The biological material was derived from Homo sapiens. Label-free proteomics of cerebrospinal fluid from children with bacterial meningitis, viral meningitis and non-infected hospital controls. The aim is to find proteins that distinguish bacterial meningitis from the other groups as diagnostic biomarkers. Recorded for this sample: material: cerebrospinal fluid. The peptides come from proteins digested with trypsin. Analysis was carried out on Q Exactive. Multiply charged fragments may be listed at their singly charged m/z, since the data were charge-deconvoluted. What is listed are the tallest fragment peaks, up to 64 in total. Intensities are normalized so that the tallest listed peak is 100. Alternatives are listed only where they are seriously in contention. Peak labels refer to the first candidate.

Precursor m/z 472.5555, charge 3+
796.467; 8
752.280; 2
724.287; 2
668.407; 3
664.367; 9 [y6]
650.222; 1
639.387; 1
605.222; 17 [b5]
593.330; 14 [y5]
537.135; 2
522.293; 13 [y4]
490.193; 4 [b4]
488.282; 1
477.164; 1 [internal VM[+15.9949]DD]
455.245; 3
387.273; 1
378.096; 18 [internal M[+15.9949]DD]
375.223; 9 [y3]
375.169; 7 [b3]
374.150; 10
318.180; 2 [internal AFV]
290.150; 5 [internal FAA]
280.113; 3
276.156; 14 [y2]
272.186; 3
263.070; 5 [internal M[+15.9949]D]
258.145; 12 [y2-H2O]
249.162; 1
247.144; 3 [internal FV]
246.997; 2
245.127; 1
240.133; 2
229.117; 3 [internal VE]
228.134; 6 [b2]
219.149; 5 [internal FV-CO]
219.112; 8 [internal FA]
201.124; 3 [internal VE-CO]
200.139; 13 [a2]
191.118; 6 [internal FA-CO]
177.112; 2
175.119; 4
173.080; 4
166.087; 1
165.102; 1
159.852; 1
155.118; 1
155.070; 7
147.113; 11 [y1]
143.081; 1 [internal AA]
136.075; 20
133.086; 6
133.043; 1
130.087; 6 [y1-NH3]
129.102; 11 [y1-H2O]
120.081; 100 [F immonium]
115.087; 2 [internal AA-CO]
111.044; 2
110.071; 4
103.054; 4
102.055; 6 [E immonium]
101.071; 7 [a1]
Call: [+57.0215]-AVM[+15.9949]DDFAAFVEK
Reliability: 75%
Other candidates: another sequence or form (25%)